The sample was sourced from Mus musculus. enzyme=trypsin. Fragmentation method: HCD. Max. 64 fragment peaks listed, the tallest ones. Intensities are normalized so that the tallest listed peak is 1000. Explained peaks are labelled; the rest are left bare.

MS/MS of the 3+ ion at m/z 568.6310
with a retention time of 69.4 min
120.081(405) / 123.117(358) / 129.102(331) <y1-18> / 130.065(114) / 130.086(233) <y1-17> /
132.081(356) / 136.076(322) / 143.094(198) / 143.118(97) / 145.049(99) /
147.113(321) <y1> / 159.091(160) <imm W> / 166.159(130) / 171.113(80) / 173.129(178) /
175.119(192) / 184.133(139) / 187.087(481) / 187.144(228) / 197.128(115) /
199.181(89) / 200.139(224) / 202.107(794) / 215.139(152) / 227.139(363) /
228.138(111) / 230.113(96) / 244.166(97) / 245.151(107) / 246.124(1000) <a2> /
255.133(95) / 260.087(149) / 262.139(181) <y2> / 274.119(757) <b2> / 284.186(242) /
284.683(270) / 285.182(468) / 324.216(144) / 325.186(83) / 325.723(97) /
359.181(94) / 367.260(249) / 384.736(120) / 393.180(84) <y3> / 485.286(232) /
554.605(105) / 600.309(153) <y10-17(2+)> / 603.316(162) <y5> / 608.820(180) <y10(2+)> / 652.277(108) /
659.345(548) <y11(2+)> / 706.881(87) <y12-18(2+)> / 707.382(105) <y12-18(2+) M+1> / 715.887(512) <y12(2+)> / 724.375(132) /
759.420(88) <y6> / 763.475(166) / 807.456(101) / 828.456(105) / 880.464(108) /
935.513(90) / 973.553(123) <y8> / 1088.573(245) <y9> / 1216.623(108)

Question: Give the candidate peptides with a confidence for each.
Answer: SWLTQDTLRPLMDK
Estimated confidence: 99%